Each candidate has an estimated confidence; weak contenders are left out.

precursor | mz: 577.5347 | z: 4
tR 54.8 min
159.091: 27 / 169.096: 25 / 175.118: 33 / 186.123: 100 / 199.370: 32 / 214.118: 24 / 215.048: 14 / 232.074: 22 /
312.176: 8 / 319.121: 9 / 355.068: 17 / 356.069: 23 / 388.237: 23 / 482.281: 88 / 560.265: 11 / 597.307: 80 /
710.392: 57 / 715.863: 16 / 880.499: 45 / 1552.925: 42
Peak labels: y1 +R 175.118, y2 +H 312.176, y4 +GI 482.281, y5 +D 597.307, y6 +I 710.392, y8 +GL 880.499, y13(2+) 715.863, b2 +NV 214.118, a2 186.123, int(AC(+57.02)) 232.074, imm. W 159.091
Interpretation: NVAC(+57.02)WFVHNNGQGLIDGIHR 90%
Mods: carbamidomethylation on C4; Formula: C101H151N33O28S; Backbone bonds with an ion: 8 of 19; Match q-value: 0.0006; Protein: Inter-alpha-trypsin inhibitor heavy chain H3 (ITIH3, P56652); Position in protein: 864-883; Precursor neutral mass: 2306.110 Da

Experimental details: Biological source: Bos taurus. Conditions of this sample: strain: TBL20 (BL20 infected with Theileria annulata Hissar); material: extracellular vesicles from culture supernatant; treatment: Theileria annulata infection; time: 12 hours conditioning; medium: RPMI with 20% EV-depleted fetal calf serum; extract: ultracentrifugation EV pellet, tryptic digest. Digested with trypsin. Spectra from Q Exactive.